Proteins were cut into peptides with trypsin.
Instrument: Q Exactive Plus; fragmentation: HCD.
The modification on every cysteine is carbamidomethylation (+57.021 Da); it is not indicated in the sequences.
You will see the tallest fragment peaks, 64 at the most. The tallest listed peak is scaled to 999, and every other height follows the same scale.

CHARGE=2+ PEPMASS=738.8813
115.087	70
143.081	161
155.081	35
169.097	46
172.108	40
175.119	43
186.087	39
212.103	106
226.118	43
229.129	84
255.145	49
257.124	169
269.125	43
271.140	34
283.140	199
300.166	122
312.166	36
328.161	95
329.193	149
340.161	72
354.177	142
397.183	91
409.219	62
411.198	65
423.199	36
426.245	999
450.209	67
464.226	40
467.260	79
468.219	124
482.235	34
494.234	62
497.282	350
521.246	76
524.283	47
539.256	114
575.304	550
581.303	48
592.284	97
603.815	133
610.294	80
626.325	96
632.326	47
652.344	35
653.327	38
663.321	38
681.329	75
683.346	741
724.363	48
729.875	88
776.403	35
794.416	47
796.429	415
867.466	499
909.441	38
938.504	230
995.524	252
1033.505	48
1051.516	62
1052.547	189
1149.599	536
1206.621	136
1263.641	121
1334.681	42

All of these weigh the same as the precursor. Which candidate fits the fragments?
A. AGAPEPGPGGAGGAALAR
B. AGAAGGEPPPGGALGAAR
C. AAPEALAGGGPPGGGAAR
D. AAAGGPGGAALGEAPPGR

Candidate D. Matching the b and y ions to the spectrum gives 1 for A, 7 for B, 3 for C and 27 for D.

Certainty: 0.99
Peak identities: y1 = 175.119, y3 = 329.193, y4 = 426.245, y5 = 497.282, y6 = 626.325, y7 = 683.346, y8 = 796.429, y9 = 867.466, y10 = 938.504, y11 = 995.524, y12 = 1052.547, y13 = 1149.599, y13²⁺ = 575.304, y14 = 1206.621, y14²⁺ = 603.815, y15 = 1263.641, y15²⁺ = 632.326, y16 = 1334.681, b2 = 143.081, b4 = 271.140, b5 = 328.161, b7 = 482.235, b8 = 539.256, b9 = 610.294, b10 = 681.329, b11 = 794.416, b14 = 1051.516, y3-NH3 = 312.166, y4-NH3 = 409.219, b7-H2O = 464.226, b8-H2O = 521.246, b9-H2O = 592.284, b10-H2O = 663.321, b11-H2O = 776.403, b14-H2O = 1033.505, a2 = 115.087, a5 = 300.166, precursor-H2O²⁺ = 729.875, internal-GP = 155.081, internal-AP = 169.097, internal-AGG = 186.087, internal-GGP = 212.103, internal-AAGG = 257.124, internal-GGPG = 269.125, internal-AGGP = 283.140, internal-PGGAA = 354.177, internal-PGGAAL = 467.260